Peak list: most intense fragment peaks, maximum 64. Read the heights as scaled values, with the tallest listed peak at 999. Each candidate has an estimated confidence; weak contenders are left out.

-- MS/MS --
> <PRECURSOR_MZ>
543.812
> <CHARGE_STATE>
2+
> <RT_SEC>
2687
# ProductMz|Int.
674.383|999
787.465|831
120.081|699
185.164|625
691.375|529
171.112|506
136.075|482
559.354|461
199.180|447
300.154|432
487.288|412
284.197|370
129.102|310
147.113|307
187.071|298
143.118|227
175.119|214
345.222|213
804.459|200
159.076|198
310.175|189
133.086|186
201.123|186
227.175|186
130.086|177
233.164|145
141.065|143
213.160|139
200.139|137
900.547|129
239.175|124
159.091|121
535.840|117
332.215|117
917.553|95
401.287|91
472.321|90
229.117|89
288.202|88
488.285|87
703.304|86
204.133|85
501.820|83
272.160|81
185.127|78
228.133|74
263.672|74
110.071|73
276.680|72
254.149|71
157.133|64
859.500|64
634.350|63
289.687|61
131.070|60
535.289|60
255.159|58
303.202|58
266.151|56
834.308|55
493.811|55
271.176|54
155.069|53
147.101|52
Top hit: ADILDSALLR
Match confidence: 0.99
Intensity explained: 31% | Precursor neutral mass: 1085.609 Da | Order not fixed by the main ion series: A1-D2
Ion assignments: 159.076 a(2), 175.119 y(1), 187.071 b(2), 271.176 y(2)-NH3, 272.160 a(3), 288.202 y(2), 300.154 b(3), 401.287 y(3), 472.321 y(4), 559.354 y(5), 674.383 y(6), 787.465 y(7), 900.547 y(8)

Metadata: The biological source of the sample is Arabidopsis thaliana. Recorded for this sample: material: anthers; time: flower stage 12-15; genotype: QQS overexpression (35S:QQS-GFP); extract: anti-GFP immunoprecipitation. Enzymatic digestion was performed using trypsin. The mass spectrometer used was LTQ, with HCD as the fragmentation method.